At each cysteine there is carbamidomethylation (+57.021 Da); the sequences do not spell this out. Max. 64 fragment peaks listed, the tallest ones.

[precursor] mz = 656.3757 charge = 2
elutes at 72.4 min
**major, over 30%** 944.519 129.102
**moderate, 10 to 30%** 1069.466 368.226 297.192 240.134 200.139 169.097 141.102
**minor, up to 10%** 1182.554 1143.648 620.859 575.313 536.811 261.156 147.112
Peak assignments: 147.112: y1, 944.519: y10, 536.811: y11(2+), 1143.648: y12, 620.859: y13(2+), 169.097: b2, 240.134: b3, 368.226: b4, 129.102: y1-H2O, 141.102: a2, 200.139: internal AK, 297.192: internal PAK
Potential peptides:
- APAKPMAAIVAGSK [90%]
Mods: none
Calculated monoisotopic mass: 1310.7380 Da
Precursor mass error: -0.9 ppm
Explained intensity: 92%
From protein: Phosphoglycerate kinase (pgk, Q88D64)
Position in protein: 180-193
Residues the ladder does not order: P5-S13

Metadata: The sample comes from Pseudomonas putida KT2440. Proteins were proteolysed with trypsin. Instrument used: LTQ Orbitrap XL.